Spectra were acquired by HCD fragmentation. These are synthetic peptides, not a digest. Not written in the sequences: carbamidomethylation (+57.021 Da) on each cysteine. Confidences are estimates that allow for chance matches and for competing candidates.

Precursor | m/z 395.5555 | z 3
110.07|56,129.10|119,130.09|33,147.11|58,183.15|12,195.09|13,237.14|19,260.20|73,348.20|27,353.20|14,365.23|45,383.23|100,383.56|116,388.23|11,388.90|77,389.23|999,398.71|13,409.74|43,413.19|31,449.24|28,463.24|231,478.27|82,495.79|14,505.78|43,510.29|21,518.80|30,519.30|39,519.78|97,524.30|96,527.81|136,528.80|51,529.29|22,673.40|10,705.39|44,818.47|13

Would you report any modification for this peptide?
No modifications to list.

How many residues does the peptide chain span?
It has 10 residues.

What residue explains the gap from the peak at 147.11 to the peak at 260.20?
The gap amounts to 113.09; the matching residue is leucine or isoleucine (L/I) at residue mass 113.08.

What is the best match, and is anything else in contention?
HGAFVQREIK
Probability correct: 99%

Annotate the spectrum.
110.07 imm(H) | 129.10 y1-H2O | 130.09 y1-NH3 | 147.11 y1 | 195.09 b2 | 260.20 y2 | 398.71 b7 2+ | 413.19 b4 | 463.24 b8 2+ | 495.79 y8 2+ | 519.78 b9 2+ | 524.30 y9 2+ | 673.40 y5

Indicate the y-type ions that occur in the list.
y1, y2, y5, y8 and y9.

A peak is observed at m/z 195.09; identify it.
Identity of m/z 195.09: b2 - the first 2 residues (HG), charge 1+.